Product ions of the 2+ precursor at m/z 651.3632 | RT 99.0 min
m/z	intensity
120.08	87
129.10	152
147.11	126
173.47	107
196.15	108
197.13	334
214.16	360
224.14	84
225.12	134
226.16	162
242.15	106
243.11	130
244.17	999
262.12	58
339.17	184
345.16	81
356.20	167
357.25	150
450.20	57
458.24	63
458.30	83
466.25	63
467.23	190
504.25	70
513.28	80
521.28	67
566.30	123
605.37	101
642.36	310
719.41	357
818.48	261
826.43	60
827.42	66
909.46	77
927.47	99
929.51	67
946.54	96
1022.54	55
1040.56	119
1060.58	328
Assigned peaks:
147.11,y1+ +K
244.17,y2+ +P
357.25,y3+ +L
458.30,y4+ +T
605.37,y5+ +F
719.41,y6+ +N
818.48,y7+ +V
946.54,y8+ +Q
1060.58,y9+ +N
242.15,b2+ +QL
356.20,b3+ +N
129.10,y1-H2O+
226.16,y2-H2O+
224.14,b2-H2O+
225.12,b2-NH3+
339.17,b3-NH3+
466.25,b4-H2O+
467.23,b4-NH3+
566.30,b5-NH3+
826.43,b7-H2O+
827.42,b7-NH3+
927.47,b8-H2O+
1040.56,b9-H2O+
214.16,a2+
642.36,prec-H2O++
243.11,internal NQ
262.12,internal NF
120.08,immonium F
Possible peptides:
1. QLNQVNFTLPK: very high
Modifications: none
Molecular formula: C59H96N16O17
Theoretical neutral mass: 1300.7139 Da
Precursor mass error: -1.6 ppm
Intensity explained: 82%
Bond coverage: 9 of 10
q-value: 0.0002
Source protein: Rab11 family-interacting protein 1 (RAB11FIP1, Q6WKZ4)
Protein positions: 285-295
Order not shown by the fragments: Q1-L2

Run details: The sample comes from Homo sapiens. Doxycycline-induced BirA-Rho GTPase, 50 uM biotin 16 h, RIPA lysis, streptavidin pulldown, gel stacking band, trypsin digestion, nanoLC 3 h gradient, Orbitrap Fusion HCD, Mascot search. Experimental condition: material: immortalized podocytes, streptavidin pulldown; treatment: BioID bait Rac1; genotype: wild type. The protease here was trypsin. Acquisition was done on Orbitrap Fusion.